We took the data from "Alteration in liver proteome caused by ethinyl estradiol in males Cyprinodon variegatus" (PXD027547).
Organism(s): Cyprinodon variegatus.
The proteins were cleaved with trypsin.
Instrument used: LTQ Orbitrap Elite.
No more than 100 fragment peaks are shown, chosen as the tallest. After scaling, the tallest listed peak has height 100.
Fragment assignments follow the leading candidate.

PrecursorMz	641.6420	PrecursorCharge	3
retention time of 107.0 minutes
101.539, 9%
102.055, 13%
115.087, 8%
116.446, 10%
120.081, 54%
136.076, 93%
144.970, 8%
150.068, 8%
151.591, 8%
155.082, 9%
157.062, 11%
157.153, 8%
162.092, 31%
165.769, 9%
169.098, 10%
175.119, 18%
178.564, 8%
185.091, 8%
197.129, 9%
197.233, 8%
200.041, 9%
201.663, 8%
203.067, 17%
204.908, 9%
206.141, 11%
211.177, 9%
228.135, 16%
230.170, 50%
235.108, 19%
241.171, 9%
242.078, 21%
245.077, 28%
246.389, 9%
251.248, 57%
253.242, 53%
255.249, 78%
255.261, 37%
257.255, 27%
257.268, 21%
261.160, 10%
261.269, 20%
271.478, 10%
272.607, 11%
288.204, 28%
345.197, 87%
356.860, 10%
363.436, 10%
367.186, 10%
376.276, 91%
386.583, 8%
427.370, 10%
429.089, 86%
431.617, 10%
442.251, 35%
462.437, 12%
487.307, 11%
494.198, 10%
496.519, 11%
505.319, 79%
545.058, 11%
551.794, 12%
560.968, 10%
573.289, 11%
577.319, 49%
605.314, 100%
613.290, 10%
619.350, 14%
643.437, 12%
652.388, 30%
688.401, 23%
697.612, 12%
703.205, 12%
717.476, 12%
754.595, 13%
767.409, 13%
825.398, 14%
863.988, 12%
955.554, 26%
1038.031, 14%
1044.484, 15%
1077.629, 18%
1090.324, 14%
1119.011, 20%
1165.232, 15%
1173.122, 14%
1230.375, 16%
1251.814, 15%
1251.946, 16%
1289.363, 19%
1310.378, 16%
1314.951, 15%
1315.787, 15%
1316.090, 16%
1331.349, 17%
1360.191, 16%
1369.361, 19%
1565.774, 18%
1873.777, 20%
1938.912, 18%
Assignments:
376.276: y(1) +K(tmt)
505.319: y(2) +E
652.388: y(3) +F
767.409: y(4) +D
345.197: b(1) +(tmt)-D
442.251: b(2) +P
605.314: b(3) +Y
825.398: b(5) +YG
487.307: y(2)-H2O
577.319: a(3)
102.055: imm(E)
120.081: imm(F)
136.076: imm(Y)
230.170: cleaved tag
Interpretation: (tmt)-DPYYGSDEDFEK(tmt) [high]
Modifications: a TMT 6/10/11-plex tag on the N-terminus and a TMT 6/10/11-plex tag on K12
Monoisotopic mass: 1921.8987 Da
Error: +2.8 ppm
Share of listed intensity explained: 34%
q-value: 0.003